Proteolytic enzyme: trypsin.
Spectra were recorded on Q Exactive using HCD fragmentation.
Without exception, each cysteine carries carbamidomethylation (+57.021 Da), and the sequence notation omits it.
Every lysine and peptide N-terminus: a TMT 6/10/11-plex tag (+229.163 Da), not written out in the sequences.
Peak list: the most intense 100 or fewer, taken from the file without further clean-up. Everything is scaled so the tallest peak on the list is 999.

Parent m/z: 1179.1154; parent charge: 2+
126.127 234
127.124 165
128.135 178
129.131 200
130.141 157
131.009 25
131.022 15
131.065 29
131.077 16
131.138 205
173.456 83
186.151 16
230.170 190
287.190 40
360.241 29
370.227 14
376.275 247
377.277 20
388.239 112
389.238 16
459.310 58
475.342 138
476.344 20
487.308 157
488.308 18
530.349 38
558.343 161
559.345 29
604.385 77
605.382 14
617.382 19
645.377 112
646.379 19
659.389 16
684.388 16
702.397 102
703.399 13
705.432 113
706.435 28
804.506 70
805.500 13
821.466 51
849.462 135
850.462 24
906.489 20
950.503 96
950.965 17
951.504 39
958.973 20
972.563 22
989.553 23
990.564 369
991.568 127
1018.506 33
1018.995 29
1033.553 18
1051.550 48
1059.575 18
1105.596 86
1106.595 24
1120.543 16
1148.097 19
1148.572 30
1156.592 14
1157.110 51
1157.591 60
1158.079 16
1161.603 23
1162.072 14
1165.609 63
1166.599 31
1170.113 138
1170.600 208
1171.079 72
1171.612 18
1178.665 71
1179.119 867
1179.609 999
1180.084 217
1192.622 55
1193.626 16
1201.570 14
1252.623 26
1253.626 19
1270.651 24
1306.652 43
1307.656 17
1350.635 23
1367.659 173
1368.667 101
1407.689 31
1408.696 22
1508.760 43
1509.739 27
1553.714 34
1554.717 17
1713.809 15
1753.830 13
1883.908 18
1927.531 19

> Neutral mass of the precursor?
2356.216 Da, i.e. (m/z − 1.00728) × 2.

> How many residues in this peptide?
Peptide length = 19 residues.

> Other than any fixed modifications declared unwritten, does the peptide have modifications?
No.

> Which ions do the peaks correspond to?
126.127: reporter; 127.124: reporter; 128.135: reporter; 129.131: reporter; 130.141: reporter; 131.138: reporter; 230.170: whole tag; 287.190: b1; 360.241: a2; 370.227: b2-H2O; 376.275: y1; 377.277: y1 isotope; 388.239: b2; 389.238: b2 isotope; 459.310: a3; 475.342: y2; 476.344: y2 isotope; 487.308: b3; 488.308: b3 isotope; 530.349: a4; 558.343: b4; 559.345: b4 isotope; 604.385: y3; 659.389: b5; 705.432: y4; 706.435: y4 isotope; 804.506: y5; 950.503: b8; 951.504: b8 isotope; 972.563: y7-H2O; 990.564: y7; 991.568: y7 isotope; 1033.553: b9-H2O; 1051.550: b9; 1105.596: y8; 1106.595: y8 isotope; 1148.572: b10-NH3; 1165.609: b10; 1170.113: parent-H2O^2; 1170.600: parent-NH3^2; 1179.119: parent^2; 1192.622: y9; 1193.626: y9 isotope; 1252.623: b11; 1253.626: b11 isotope; 1306.652: y10; 1307.656: y10 isotope; 1350.635: b12-NH3; 1367.659: b12; 1368.667: b12 isotope; 1407.689: y11; 1408.696: y11 isotope; 1553.714: b14; 1554.717: b14 isotope; 1753.830: b16

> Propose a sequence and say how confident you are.
1. GTVATGFSTNSDGEVTEVK [99%]

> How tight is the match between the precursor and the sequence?
From the calculated m/z, 1179.1155, an error of -0.1 ppm follows.